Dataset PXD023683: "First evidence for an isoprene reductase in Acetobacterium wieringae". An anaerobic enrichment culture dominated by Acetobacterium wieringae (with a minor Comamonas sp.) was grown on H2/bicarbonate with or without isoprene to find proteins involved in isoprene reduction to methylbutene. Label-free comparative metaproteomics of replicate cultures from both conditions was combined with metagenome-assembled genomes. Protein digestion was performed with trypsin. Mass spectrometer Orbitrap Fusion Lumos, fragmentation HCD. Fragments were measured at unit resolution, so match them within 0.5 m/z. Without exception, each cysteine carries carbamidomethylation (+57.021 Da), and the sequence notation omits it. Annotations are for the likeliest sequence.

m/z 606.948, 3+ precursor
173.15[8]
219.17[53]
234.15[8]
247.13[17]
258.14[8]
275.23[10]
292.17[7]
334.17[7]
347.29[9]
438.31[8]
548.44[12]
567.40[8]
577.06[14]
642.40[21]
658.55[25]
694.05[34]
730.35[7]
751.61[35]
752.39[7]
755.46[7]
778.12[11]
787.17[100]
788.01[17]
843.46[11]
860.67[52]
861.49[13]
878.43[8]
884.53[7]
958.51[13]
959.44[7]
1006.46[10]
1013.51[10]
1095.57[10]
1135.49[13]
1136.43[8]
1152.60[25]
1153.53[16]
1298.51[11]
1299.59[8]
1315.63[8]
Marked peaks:
787.17,y13(2+)
219.17,a2
860.67,y14(2+)
751.61,y12(2+)
694.05,y11(2+)
658.55,y10(2+)
1152.60,y9
247.13,b2
1153.53,y9+i
577.06,y9(2+)
958.51,y7
1135.49,y9-NH3
548.44,y8(2+)
778.12,y13-H2O(2+)
843.46,y6
1095.57,y8
275.23,y2
1136.43,y9-NH3+i
438.31,y3
567.40,y4
258.14,y2-NH3
1315.63,y10
959.44,y7+i
334.17,b6(2+)
Potential peptides:
* VFADAYGHDFEEYKK (0.99)
Mods: none; Molecular formula: C85H115N19O26; Monoisotopic mass: 1817.8261 Da; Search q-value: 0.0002